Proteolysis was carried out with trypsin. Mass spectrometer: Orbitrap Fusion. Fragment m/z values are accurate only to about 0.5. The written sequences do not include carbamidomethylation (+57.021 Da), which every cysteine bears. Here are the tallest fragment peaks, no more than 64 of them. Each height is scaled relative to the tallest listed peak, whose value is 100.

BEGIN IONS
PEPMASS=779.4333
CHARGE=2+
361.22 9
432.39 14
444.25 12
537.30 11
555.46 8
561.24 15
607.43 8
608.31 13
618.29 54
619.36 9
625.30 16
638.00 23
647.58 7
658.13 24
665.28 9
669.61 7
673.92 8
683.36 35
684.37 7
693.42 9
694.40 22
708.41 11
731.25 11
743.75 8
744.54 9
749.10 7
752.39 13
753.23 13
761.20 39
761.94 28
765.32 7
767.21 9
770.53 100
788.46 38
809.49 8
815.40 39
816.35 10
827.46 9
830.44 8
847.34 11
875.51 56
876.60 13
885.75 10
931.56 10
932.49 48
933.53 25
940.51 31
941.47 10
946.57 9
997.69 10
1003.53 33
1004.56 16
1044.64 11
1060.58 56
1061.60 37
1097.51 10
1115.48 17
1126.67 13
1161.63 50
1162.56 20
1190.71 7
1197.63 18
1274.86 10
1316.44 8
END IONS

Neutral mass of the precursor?
The calculation (m/z − 1.00728) × 2 returns 1556.852 Da.

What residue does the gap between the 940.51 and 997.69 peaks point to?
The residue matching the gap of 57.18 is glycine (G), residue mass 57.02.

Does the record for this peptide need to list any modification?
No.

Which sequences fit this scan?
{"VAIITGGASGIGEASVR": "high"}

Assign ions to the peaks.
- y3, 361.22
- y4, 432.39
- b6-H2O, 537.30
- b6, 555.46
- y5, 561.24
- y6, 618.29
- y6 iso1, 619.36
- y14²⁺, 638.00
- b8, 683.36
- b8 iso1, 684.37
- y15²⁺, 694.40
- b9-H2O, 752.39
- y8, 788.46
- b10-H2O, 809.49
- b10, 827.46
- y9, 875.51
- y9 iso1, 876.60
- b11, 940.51
- b11 iso1, 941.47
- y10, 946.57
- b12, 997.69
- y11, 1003.53
- y11 iso1, 1004.56
- y12, 1060.58
- y12 iso1, 1061.60
- b13, 1126.67
- y13, 1161.63
- y13 iso1, 1162.56
- b14, 1197.63

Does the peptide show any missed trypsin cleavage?
Count: 0.

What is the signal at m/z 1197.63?
The signal at m/z 1197.63 is annotated b14: the first 14 residues (VAIITGGASGIGEA), charge 1+.

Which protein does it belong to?
Uncharacterized protein (KP509_17G054700, A0A8T2SXY6), residues 12 to 28.